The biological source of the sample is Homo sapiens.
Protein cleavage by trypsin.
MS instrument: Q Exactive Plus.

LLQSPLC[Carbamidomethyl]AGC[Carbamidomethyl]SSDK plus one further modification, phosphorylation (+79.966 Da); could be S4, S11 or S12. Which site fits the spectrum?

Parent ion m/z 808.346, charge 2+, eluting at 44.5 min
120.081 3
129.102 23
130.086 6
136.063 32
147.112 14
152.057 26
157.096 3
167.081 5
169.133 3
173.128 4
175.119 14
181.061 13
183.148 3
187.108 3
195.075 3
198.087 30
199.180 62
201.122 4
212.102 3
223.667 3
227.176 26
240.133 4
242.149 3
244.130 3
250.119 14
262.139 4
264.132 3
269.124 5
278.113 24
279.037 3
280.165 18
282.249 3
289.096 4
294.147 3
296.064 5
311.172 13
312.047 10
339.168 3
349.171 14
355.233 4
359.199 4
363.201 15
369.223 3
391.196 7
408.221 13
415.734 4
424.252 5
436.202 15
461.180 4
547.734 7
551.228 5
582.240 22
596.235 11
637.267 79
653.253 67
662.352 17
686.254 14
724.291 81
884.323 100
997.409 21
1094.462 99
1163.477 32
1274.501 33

y7 at 724.291, y8 at 884.323 and y10 at 1094.462 can be matched with the modification on S4, but not with it on S11. For y7 at 724.291, y8 at 884.323 and y10 at 1094.462, S4 gives a match and placement on S12 gives none. The peptide is LLQS[Phospho]PLC[Carbamidomethyl]AGC[Carbamidomethyl]SSDK, with the modification on S4.

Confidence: 99%
Fragment annotation: [(129.10, "y1-H2O"), (130.09, "y1-NH3"), (147.11, "y1"), (199.18, "a2"), (227.18, "b2"), (242.15, "internal-LQ"), (244.13, "y2-H2O"), (262.14, "y2"), (289.10, "internal-C[Carbamidomethyl]AG"), (296.06, "internal-QS[Phospho]"), (349.17, "y3"), (355.23, "b3"), (424.25, "b4-H3PO4"), (436.20, "y4"), (547.73, "y10 2+"), (582.24, "y11-H3PO4 2+"), (596.24, "y5"), (653.25, "y6"), (686.25, "y12-H2O 2+"), (724.29, "y7"), (884.32, "y8"), (997.41, "y9"), (1094.46, "y10"), (1163.48, "b10-NH3")]